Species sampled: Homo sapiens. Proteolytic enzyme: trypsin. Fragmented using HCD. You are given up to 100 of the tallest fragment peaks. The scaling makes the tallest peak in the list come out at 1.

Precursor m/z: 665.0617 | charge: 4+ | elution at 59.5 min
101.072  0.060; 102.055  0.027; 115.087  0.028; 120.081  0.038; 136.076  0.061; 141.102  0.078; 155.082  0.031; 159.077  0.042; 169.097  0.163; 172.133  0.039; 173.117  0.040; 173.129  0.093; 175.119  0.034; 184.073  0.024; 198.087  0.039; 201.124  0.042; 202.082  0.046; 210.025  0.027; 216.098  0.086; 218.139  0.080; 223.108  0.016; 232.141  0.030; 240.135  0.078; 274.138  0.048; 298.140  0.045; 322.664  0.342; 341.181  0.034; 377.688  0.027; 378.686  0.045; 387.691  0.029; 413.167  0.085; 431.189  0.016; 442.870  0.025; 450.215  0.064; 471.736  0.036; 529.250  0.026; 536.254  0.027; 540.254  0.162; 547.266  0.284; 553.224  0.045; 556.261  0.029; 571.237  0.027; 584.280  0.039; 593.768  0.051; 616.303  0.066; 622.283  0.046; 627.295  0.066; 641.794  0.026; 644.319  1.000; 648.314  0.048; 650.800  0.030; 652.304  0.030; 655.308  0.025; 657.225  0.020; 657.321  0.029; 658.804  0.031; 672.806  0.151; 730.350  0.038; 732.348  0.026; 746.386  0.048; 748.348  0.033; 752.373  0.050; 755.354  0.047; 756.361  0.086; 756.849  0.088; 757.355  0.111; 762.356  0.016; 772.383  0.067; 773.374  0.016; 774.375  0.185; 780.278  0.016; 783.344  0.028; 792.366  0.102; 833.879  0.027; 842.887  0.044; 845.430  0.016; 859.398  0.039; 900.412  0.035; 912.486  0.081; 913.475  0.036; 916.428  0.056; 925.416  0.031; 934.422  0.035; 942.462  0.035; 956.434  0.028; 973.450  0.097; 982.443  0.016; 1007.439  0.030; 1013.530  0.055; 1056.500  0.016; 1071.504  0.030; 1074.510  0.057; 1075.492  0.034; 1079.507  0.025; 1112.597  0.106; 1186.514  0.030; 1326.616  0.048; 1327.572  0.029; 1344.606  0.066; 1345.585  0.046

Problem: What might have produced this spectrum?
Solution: RKSEDGTPAEDGTPAATGGSQPPSMGR (firm, 99%)

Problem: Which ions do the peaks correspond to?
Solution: {"y(1)": 175.119, "y(2)": 232.141, "y(4)": 450.215, "y(5)": 547.266, "y(5)^2": 274.138, "y(6)": 644.319, "y(6)^2": 322.664, "y(7)": 772.383, "y(8)": 859.398, "y(9)": 916.428, "y(10)": 973.450, "y(11)": 1074.510, "y(14)^2": 657.321, "b(5)": 616.303, "b(7)": 774.375, "b(7)^2": 387.691, "b(9)": 942.462, "b(9)^2": 471.736, "b(10)": 1071.504, "b(10)^2": 536.254, "b(11)": 1186.514, "b(11)^2": 593.768, "b(12)^2": 622.283, "b(13)": 1344.606, "b(13)^2": 672.806, "b(15)^2": 756.849, "b(16)^2": 792.366, "b(17)^2": 842.887, "y(5)-18": 529.250, "y(6)-17": 627.295, "y(7)-17": 755.354, "y(7)-18^2": 377.688, "y(10)-17": 956.434, "y(11)-18": 1056.500, "y(14)-18^2": 648.314, "b(6)-18": 655.308, "b(7)-18": 756.361, "b(7)-17": 757.355, "b(7)-18^2": 378.686, "b(13)-18": 1326.616, "b(13)-17": 1327.572, "b(15)-17^2": 748.348, "b(17)-18^2": 833.879, "b(20)-18^2": 934.422, "int PA-28": 141.102, "int GT": 159.077, "int PA": 169.097, "int GGS-18": 184.073, "int SQ-18": 198.087, "int GGS": 202.082, "int SQ": 216.098, "int PAA": 240.135, "int PAE": 298.140, "int TPAA": 341.181, "int PAED": 413.167, "int PAEDGT": 571.237, "Imm-Q": 101.072, "Imm-E": 102.055}

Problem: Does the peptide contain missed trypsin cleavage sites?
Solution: The number of missed sites is 2: after R1 and K2.

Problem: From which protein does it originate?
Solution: Myb-binding protein 1A (MYBBP1A, Q9BQG0), residues 1184 to 1210.

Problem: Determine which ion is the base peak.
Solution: m/z 644.319: y(6), the last 6 residues (PPSMGR), charge 1+.